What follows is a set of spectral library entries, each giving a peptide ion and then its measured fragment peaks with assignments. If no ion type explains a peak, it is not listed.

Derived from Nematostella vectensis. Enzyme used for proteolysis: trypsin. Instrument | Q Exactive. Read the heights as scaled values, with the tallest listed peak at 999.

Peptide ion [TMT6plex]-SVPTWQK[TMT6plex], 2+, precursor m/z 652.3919
[
230.169 [999] (cleaved tag)
289.206 [105] (a1)
317.201 [677] (b1)
376.274 [362] (y1)
388.274 [307] (a2)
398.258 [72] (b2-H2O)
416.269 [453] (b2)
444.759 [45] (y5^2)
504.332 [150] (y2)
614.367 [89] (b4)
690.411 [140] (y3)
791.457 [77] (y4)
888.509 [809] (y5)
928.500 [52] (b6)
987.576 [80] (y6)
]
Estimated probability: 99%

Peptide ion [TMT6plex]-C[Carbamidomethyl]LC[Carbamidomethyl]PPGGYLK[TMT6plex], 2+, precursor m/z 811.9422
[
133.043 [82] (immonium C(cam))
136.076 [119] (immonium Y)
230.170 [978] (cleaved tag)
362.205 [217] (a1)
376.275 [466] (y1)
390.200 [551] (b1)
472.219 [41] (internal-PPGGY)
475.290 [151] (a2)
480.788 [201] (y7^2)
489.358 [169] (y2)
503.284 [332] (b2)
585.302 [64] (internal-PPGGYL)
635.320 [374] (a3)
652.423 [64] (y3)
663.314 [658] (b3)
709.441 [87] (y4)
766.467 [153] (y5)
863.516 [352] (y6)
960.569 [999] (y7)
971.460 [37] (b7)
1120.600 [186] (y8)
1134.517 [53] (b8)
1233.678 [68] (y9)
1247.606 [58] (b9)
]
Estimated probability: 99%